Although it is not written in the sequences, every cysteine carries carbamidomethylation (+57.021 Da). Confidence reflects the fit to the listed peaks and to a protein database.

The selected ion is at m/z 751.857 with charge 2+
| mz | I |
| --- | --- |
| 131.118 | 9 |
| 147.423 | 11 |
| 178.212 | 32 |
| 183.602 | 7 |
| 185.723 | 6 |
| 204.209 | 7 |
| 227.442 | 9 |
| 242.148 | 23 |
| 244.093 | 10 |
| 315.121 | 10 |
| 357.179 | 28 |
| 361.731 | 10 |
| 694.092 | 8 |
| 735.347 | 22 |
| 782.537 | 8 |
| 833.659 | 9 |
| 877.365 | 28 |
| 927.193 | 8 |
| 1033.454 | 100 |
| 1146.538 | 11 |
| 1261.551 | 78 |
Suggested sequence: LQDIGVENSEENR (prob. 90%)
Modified residues: none
Elemental formula: C60H99N19O26
Theoretical neutral mass: 1501.7009 Da
Intensity explained: 64%
Bond coverage: 4 of 12
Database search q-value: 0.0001
Protein match: Fructose-bisphosphate aldolase (LOC113493218, A0A7E5VF44)
Neutral mass: 1501.699 Da
Peaks accounted for: 242.148 is b2 | 244.093 is int QD | 357.179 is b3 | 877.365 is y7 | 1033.454 is y9 | 1146.538 is y10 | 1261.551 is y11

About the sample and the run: Organisms in this study: Spodoptera frugiperda and Trichoplusia ni. The sample: strain: High Five; material: cells; extract: tryptic peptides, high pH reversed-phase prefractionated; method: MaxQuant Andromeda peak list, HCD FTMS. Proteins were digested with trypsin. Note that fragments of known charge are reported as if singly charged.